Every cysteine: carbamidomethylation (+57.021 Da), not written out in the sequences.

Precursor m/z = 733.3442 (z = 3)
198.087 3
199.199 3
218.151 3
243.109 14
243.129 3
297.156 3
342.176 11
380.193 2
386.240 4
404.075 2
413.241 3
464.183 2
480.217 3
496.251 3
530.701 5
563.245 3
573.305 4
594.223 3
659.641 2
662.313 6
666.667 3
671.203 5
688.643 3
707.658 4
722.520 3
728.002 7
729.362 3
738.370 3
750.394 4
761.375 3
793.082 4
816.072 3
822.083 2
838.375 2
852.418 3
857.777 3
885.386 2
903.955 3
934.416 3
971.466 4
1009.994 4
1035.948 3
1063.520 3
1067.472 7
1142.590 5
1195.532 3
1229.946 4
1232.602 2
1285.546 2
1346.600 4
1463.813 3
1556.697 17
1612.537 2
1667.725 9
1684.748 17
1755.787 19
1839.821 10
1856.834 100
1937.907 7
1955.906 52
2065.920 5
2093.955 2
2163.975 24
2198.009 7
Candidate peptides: {"NQVTAQDVFQDNHEEGPAAK": "90%"}
Mods: none; Formula: C92H140N28O35; Monoisotopic mass: 2197.0036 Da; Error: +3.3 ppm; Matched intensity: 58%; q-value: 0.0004; Organism: Mus musculus; Residues the ladder does not order: N1-Q2, T4-A5, D7-F9, D11-G16, P17-A18, A19-K20
Interpreted peaks:
* 218.151 = y(2)
* 243.109 = b(2)
* 297.156 = int. GPAA
* 342.176 = b(3)
* 386.240 = y(4)
* 496.251 = b(5)-H2O
* 1067.472 = y(10)
* 1195.532 = y(11)
* 1556.697 = y(14)
* 1667.725 = y(15)-NH3
* 1684.748 = y(15)
* 1839.821 = y(17)-NH3
* 1856.834 = y(17)
* 1937.907 = y(18)-H2O
* 1955.906 = y(18)
* 2198.009 = p

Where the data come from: organism=Mus musculus. Experimental condition: treatment: proximity-dependent biotinylation of Lima1 interactors; extract: anti-biotin antibody enrichment of biotinylated peptides. Proteolysis: trypsin. Instrument used: timsTOF Pro. Peaks come from MaxQuant's processed lists, in which most multiply charged fragments are given as 1+.